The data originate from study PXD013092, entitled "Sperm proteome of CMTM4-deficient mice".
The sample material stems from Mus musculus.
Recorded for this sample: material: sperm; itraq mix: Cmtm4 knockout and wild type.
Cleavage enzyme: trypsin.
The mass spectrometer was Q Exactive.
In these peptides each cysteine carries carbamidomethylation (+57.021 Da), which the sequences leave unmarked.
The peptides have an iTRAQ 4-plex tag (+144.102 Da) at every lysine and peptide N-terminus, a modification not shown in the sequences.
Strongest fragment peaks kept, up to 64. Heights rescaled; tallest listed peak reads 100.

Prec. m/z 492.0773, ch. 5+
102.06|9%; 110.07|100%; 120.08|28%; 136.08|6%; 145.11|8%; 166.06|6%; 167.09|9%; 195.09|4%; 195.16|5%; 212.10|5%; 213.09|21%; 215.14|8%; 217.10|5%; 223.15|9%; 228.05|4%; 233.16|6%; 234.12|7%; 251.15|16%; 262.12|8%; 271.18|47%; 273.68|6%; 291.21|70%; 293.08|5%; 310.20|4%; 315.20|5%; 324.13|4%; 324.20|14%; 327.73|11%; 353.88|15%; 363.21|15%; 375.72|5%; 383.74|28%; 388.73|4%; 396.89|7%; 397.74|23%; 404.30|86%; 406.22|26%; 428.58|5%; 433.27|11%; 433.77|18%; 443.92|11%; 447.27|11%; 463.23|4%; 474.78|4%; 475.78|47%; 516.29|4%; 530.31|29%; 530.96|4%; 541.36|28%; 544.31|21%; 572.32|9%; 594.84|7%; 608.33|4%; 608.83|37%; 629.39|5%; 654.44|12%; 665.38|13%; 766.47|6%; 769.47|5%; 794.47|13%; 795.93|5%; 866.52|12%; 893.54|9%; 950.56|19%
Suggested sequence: KETFVGHELFNPDIHLK
Probability: 99%
PTMs: only the fixed ones; Chemical formula: C106[13C]9H178N27[15N]3O29; Theoretical neutral mass: 2455.3589 Da; Matched intensity: 82%; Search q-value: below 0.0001; Species: Mus musculus; Precursor neutral mass: 2455.350 Da
Fragment annotation: 102.06 E immonium, 110.07 H immonium, 120.08 F immonium, 145.11 intact tag, 167.09 int. GH-CO, 195.09 int. GH, 212.10 int. NP, 213.09 int. PD, 223.15 int. IH-CO, 234.12 int. FN-CO, 251.15 int. IH, 262.12 int. FN, 271.18 y3++, 273.68 b2++, 291.21 y1, 315.20 b3-H2O++, 324.13 int. GHE, 324.20 b3++, 327.73 y4++, 363.21 b7+++, 388.73 b4-H2O++, 397.74 b4++, 404.30 y2, 406.22 b8+++, 433.77 y6++, 443.92 b9+++, 447.27 b5++, 463.23 int. PDIH, 475.78 b6++, 530.96 b11+++, 541.36 y3, 544.31 b7++, 608.83 b8++, 629.39 b3-H2O, 654.44 y4, 665.38 b9++, 766.47 a4, 769.47 y5, 794.47 b4, 795.93 b11++, 866.52 y6, 893.54 b5, 950.56 b6